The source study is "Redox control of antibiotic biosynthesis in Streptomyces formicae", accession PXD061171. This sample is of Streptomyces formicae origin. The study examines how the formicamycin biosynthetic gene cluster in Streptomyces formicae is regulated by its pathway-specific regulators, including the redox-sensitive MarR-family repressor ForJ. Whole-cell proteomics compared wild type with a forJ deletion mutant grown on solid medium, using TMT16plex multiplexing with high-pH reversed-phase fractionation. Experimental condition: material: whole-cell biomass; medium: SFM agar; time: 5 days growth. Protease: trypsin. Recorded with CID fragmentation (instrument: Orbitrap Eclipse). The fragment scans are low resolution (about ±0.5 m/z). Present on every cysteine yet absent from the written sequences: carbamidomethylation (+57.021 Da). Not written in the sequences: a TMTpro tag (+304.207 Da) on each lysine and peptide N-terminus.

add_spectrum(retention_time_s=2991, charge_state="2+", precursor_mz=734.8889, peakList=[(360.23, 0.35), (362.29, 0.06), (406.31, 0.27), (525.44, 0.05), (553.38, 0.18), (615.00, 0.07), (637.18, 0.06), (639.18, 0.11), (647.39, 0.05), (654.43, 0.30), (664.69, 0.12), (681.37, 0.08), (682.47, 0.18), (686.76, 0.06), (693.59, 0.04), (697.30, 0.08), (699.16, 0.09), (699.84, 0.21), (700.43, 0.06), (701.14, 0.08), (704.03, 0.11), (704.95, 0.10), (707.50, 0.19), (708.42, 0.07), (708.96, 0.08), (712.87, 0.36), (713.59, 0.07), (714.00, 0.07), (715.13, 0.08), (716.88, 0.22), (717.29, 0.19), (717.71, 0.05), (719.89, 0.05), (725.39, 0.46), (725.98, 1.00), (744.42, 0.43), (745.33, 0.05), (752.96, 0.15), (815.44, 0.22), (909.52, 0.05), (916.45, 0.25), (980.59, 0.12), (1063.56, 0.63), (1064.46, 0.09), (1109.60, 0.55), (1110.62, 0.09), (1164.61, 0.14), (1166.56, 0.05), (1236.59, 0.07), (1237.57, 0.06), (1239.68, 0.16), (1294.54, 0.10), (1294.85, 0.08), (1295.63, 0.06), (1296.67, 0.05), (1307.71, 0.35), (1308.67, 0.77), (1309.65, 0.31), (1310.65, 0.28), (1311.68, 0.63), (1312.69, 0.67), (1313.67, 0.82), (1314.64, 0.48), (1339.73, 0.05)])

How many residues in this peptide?
Number of residues: 11.

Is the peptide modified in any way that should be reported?
No modification to report.

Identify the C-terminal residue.
Arginine, i.e. R.

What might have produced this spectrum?
TFTAPSAEGQR, 99%

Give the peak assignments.
360.23 y3
406.31 b1
525.44 a2
553.38 b2
647.39 y6
654.43 b3
707.50 b4-H2O
725.39 b4
725.98 precursor-H2O++
744.42 y7
745.33 y7 iso1
815.44 y8
909.52 b6
916.45 y9
980.59 b7
1063.56 y10
1064.46 y10 iso1
1109.60 b8
1110.62 b8 iso1
1166.56 b9
1294.85 b10

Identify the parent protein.
Malonyl CoA-acyl carrier protein transacylase (KY5_2299c, A0A291Q757), residues 299 to 309.